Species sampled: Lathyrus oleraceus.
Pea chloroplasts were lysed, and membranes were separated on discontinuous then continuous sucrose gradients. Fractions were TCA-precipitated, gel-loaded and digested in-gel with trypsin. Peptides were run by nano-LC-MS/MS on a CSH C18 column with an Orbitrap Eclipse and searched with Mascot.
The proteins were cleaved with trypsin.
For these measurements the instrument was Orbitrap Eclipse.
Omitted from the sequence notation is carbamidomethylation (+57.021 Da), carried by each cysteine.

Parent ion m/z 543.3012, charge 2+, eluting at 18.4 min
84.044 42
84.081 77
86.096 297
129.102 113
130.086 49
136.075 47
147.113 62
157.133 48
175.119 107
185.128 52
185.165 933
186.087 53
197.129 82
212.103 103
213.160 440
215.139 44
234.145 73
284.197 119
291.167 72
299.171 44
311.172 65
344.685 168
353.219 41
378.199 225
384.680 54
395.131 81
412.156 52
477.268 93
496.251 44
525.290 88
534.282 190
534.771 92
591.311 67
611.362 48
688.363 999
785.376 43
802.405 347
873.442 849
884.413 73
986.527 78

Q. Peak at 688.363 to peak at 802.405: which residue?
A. Delta = 114.042; match: asparagine (N) (residue mass 114.043).

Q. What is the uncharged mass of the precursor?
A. Applying (m/z − 1.00728) × 2 yields 1084.588 Da.

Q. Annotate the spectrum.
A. 147.113 (y1), 291.167 (y3), 378.199 (y4), 477.268 (y5), 591.311 (y6), 688.363 (y7), 344.685 (y7^2+), 802.405 (y8), 873.442 (y9), 986.527 (y10), 213.160 (b2), 284.197 (b3), 129.102 (y1-H2O), 130.086 (y1-NH3), 785.376 (y8-NH3), 185.165 (a2), 157.133 (int LA-CO), 185.128 (int LA), 186.087 (int AN), 212.103 (int NP), 299.171 (int LAN), 311.172 (int PNV), 84.081 (Imm-K-NH3), 86.096 (Imm-L/I)

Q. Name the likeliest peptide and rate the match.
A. {"VLANPNVSSGK": 0.99}

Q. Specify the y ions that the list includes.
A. y1, y3, y4, y5, y6, y7, y8, y9 and y10.

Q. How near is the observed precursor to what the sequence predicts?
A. The calculated m/z equals 543.3011; accordingly, the error equals +0.2 ppm.

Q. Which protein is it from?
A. Uncharacterized protein (KIW84_040359, A0A9D4X7B5, Pisum sativum), residues 50 to 60.

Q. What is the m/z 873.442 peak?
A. The peak at m/z 873.442 is y9: the last 9 residues (ANPNVSSGK), charge 1+.